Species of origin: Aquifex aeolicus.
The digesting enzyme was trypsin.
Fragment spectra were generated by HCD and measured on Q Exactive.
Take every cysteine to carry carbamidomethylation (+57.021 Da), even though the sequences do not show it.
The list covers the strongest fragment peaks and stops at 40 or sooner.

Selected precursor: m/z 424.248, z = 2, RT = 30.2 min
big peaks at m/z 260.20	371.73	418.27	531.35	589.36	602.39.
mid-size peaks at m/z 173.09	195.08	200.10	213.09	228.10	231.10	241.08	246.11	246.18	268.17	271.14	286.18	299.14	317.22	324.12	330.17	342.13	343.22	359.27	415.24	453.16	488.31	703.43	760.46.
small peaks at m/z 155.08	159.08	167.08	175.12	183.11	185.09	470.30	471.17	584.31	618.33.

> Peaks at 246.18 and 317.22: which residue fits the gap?
The spacing of 71.04 matches alanine (A), whose residue mass is 71.04.

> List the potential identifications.
SGTAITAVK [near certain]

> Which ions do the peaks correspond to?
  155.08 int TA-18
  159.08 int GT
  173.09 int TA
  228.10 b3-18
  246.11 b3
  246.18 y2
  268.17 int TAI-18
  286.18 int TAI
  299.14 b4-18
  317.22 y3
  343.22 y7-18(2+)
  371.73 y8-18(2+)
  415.24 precursor-18(2+)
  418.27 y4
  531.35 y5
  584.31 b7-18
  602.39 y6
  703.43 y7
  760.46 y8

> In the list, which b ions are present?
b3.

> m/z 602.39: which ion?
The ion observed at m/z 602.39 is y6. It represents the last 6 residues (AITAVK), charge 1+.